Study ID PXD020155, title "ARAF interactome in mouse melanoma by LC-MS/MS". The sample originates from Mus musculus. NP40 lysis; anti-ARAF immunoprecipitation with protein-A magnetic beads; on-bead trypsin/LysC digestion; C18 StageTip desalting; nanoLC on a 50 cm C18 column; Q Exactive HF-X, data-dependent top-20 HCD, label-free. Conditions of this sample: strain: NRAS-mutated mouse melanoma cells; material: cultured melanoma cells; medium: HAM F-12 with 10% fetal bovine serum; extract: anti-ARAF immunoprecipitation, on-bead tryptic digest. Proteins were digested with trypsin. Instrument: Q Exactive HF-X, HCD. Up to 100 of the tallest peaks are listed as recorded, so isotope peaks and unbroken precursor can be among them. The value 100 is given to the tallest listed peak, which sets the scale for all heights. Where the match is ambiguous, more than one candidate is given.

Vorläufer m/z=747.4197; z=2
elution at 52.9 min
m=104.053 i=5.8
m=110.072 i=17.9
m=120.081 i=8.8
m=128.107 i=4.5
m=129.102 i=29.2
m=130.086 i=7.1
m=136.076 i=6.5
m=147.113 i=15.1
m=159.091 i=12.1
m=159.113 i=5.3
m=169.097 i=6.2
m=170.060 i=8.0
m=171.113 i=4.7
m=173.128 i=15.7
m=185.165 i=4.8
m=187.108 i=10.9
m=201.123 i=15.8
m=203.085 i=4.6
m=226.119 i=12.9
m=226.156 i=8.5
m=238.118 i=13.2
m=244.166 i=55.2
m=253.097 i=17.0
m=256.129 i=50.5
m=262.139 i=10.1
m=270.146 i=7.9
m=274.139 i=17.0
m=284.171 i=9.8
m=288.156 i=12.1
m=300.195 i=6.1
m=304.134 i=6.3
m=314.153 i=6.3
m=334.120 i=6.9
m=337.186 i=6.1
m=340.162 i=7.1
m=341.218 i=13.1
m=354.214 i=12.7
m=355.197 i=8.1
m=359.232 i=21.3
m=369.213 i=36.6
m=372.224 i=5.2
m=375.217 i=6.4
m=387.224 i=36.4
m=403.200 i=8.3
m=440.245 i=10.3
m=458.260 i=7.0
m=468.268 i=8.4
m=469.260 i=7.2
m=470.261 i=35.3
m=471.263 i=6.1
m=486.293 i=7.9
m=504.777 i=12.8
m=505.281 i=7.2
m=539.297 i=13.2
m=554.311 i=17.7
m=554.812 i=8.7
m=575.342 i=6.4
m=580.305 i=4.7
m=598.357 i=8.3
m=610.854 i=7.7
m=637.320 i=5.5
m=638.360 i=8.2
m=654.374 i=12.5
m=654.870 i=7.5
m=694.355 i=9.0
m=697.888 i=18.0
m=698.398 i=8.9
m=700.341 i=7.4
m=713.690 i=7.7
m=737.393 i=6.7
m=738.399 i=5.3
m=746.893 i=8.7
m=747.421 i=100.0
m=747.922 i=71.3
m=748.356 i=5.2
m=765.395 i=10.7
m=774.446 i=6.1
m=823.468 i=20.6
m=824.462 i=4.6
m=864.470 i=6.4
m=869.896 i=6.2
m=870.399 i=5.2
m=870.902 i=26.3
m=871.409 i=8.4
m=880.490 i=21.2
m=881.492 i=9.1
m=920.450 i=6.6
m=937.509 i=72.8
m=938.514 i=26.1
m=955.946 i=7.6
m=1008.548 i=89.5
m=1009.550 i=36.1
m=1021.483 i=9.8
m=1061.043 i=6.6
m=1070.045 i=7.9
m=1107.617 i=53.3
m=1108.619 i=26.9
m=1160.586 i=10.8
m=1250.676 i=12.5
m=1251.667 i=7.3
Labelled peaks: 147.113 y1 +K, 244.166 y2 +P, 470.261 y4 +PE, 598.357 y5 +K, 823.468 y7 +PQ, 880.490 y8 +G, 937.509 y9 +G, 469.260 y9^2, 1008.548 y10 +A, 504.777 y10^2, 1107.617 y11 +V, 554.311 y11^2, 610.854 y12^2 +I, 654.374 y13^2 +S, 697.888 y14^2 +S, 187.108 b2 +VS, 274.139 b3 +S, 387.224 b4 +I, 486.293 b5 +V, 1250.676 b13, 129.102 y1-18, 130.086 y1-17, 226.156 y2-18, 355.197 y3-18, 169.097 b2-18, 256.129 b3-18, 369.213 b4-18, 159.113 a2, 359.232 a4, 747.421 parent^2, 171.113 internal VA, 173.128 internal SI-28, 201.123 internal SI, 226.119 internal PQ, 270.146 internal SSI-18, 288.156 internal SSI, 300.195 internal SIV, 340.162 internal GGPQ, 341.218 internal IVAG, 354.214 internal PQK, 471.263 y4+i, 505.281 y10^2+i, 554.812 y11^2+i, 654.870 y13^2+i, 747.922 parent^2+i, 881.492 y8+i, 938.514 y9+i, 1009.550 y10+i, 1108.619 y11+i
Peptide: VSSIVAGGPQKPEPK - secure
Modified residues: none | Calculated mass: 1492.8249 Da | Error: -0.1 ppm | Cleavages seen: 12 of 14 | Protein match: Fragile X messenger ribonucleoprotein 1 (Fmr1, P35922) | Location: 378-392 | Taxon: Mus musculus | Termini: one end was not made by the enzyme